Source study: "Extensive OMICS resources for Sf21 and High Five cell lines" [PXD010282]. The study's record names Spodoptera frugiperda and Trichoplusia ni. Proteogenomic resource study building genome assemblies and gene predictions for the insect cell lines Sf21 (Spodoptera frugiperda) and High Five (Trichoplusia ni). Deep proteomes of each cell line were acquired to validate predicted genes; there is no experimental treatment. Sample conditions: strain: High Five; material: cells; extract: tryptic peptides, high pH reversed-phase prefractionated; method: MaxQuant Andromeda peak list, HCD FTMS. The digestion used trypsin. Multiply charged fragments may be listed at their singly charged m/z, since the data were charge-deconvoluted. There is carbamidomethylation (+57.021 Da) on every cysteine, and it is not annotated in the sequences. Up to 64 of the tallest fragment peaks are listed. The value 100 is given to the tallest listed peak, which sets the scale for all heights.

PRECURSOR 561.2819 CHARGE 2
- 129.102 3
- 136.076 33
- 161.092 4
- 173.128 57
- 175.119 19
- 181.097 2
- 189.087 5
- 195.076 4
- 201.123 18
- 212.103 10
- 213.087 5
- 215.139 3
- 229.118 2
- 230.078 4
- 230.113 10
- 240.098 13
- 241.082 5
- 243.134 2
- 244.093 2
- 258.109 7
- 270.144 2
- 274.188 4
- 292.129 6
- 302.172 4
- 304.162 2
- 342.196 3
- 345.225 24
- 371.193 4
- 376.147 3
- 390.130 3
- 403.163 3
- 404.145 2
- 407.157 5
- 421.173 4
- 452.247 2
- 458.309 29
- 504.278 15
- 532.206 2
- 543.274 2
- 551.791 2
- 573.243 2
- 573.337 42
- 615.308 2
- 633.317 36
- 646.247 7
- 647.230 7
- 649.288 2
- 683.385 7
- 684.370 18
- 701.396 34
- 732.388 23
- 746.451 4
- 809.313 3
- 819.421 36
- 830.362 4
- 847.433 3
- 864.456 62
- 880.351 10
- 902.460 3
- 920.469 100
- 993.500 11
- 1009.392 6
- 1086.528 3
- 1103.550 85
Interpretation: QEYQDIAVR - 0.99
PTMs: none; Elemental formula: C48H76N14O17; Intensity explained: 46%; Bond coverage: 8 of 8; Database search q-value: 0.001; Source protein: protein O-GlcNAc transferase (LOC113498372, A0A7E5W1N0); Position in protein: 996-1004; Protein's organism: Trichoplusia ni; Precursor neutral mass: 1120.549 Da; Stretches of unproven order: none
Peak annotations:
* 175.119 = y1
* 274.188 = y2
* 345.225 = y3
* 458.309 = y4
* 573.337 = y5
* 701.396 = y6
* 864.456 = y7
* 993.500 = y8
* 258.109 = b2
* 421.173 = b3
* 683.385 = y6-H2O
* 684.370 = y6-NH3
* 342.196 = y6-H2O++
* 847.433 = y7-NH3
* 240.098 = b2-H2O
* 241.082 = b2-NH3
* 403.163 = b3-H2O
* 404.145 = b3-NH3
* 532.206 = b4-NH3
* 646.247 = b5-H2O
* 647.230 = b5-NH3
* 830.362 = b7-H2O
* 230.113 = a2
* 201.123 = int. DI-CO
* 229.118 = int. DI
* 244.093 = int. QD
* 292.129 = int. YQ
* 407.157 = int. YQD
* 136.076 = imm(Y)